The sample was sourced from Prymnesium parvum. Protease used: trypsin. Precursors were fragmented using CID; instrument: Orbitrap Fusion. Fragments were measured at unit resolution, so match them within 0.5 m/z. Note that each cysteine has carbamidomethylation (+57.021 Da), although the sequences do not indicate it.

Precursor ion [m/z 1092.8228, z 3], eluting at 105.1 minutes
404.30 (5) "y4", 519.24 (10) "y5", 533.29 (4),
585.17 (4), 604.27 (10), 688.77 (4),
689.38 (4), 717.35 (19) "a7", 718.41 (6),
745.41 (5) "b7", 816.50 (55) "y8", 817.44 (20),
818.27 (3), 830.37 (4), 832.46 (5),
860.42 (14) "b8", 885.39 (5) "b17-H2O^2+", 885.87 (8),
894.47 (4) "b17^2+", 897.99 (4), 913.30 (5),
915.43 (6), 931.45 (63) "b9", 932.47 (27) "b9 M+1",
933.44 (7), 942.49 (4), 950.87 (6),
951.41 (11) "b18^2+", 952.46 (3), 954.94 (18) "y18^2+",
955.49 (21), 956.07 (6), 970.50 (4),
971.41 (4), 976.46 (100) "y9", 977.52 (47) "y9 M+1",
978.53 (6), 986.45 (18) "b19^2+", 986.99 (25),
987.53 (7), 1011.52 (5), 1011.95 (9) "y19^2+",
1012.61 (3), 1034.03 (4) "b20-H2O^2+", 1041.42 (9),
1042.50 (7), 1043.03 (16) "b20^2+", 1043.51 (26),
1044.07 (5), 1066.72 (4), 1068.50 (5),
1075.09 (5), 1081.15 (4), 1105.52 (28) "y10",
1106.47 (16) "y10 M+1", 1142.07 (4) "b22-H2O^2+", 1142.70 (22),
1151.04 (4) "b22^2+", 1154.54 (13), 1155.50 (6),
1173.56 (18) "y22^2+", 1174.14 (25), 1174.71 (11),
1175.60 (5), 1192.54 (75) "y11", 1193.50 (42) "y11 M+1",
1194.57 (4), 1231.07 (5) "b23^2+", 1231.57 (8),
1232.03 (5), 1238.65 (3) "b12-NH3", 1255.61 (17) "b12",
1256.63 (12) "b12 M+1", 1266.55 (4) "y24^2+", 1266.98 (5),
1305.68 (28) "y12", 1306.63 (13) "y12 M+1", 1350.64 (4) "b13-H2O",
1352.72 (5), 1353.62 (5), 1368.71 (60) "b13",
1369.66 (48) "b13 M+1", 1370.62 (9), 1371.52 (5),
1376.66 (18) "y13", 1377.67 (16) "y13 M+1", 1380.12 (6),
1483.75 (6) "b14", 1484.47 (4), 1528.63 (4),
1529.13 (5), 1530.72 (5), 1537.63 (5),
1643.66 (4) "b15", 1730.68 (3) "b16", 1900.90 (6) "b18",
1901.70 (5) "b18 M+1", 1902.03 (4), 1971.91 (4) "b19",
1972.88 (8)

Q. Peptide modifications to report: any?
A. The answer is no.

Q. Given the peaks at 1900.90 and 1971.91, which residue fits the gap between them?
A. A difference of 71.01 is observed; it matches alanine (A), residue mass 71.04.

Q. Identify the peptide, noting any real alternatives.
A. VAVEGECDAPNLIDCSGLALSECPAEDSLGK [confident]

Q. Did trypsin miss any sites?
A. Count: 0.

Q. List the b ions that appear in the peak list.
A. b7, b8, b9, b12, b13, b14, b15, b16, b17, b18, b19, b20, b22 and b23.

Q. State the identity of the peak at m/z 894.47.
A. m/z: 894.47 | Ion: b17^2+ | Description: the first 17 residues (VAVEGECDAPNLIDCSG), charge 2+